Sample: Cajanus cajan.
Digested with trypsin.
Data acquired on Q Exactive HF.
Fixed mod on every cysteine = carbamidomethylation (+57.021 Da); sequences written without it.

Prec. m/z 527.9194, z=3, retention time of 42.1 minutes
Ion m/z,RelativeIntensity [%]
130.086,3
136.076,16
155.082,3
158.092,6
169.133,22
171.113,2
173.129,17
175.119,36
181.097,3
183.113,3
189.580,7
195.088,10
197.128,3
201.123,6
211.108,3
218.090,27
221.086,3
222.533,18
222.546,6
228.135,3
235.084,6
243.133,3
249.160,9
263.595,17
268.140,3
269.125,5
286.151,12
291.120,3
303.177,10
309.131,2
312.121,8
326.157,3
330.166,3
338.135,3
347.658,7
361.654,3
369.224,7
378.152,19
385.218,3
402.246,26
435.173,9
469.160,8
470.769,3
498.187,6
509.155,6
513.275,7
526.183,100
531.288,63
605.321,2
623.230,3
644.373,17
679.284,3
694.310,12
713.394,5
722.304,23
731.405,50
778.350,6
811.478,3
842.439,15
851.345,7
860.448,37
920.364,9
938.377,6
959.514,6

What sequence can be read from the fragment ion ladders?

For precursor m/z 527.9194 and charge 3+: neutral mass 1580.736 Da.

Start at 19.018 (water plus a proton) and follow the y series from the C-terminus:
y1 175.119: +156.101 = R
y2 303.177: +128.058 = Q
y3 402.246: +99.069 = V
y4 531.288: +129.042 = E
y5 644.373: +113.085 = L/I
y6 731.405: +87.032 = S
y7 860.448: +129.043 = E
y8 959.514: +99.066 = V
What remains between the final y ion and the whole peptide (MH+)? 622.23 = an open gap

b series (read from the N-terminus; start 1.007, a proton):
b2 195.088: +194.081 = tentatively G + H, order unknown
b3 309.131: +114.043 = N
b4 469.160: +160.029 = C(+57.02)
b5 526.183: +57.023 = G
b6 623.230: +97.047 = P
b7 722.304: +99.074 = V
b8 851.345: +129.041 = E
b9 938.377: +87.032 = S

Reading, N- to C-terminus: <gap 194.081>NCGPVESLEVQR (unresolved stretches are given as masses). L is written for L/I.

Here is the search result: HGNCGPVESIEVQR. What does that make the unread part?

HG accounts for the 194.081 gap (calc. 194.080).
Calculated mass 1580.737 Da; observed 1580.736 Da.

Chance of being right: 0.99
Matched peaks:
ion	m/z
int GP	155.08
y1-NH3	158.09
int PV-CO	169.13
int SI-CO	173.13
y1	175.12
int SI-H2O	183.11
b2	195.09
int PV	197.13
int SI	201.12
int VQ	228.14
b4(2+)	235.08
int IE	243.13
b5(2+)	263.60
y2-NH3	286.15
b3-H2O	291.12
y2	303.18
b3	309.13
b6(2+)	312.12
int ESI	330.17
b7(2+)	361.65
y3-NH3	385.22
y3	402.25
b4	469.16
a5	498.19
b5-NH3	509.16
y4-H2O	513.28
b5	526.18
y4	531.29
b6	623.23
y5	644.37
a7	694.31
y6-H2O	713.39
b7	722.30
y6	731.41
y7-H2O	842.44
b8	851.35
y7	860.45
b9-H2O	920.36
b9	938.38
y8	959.51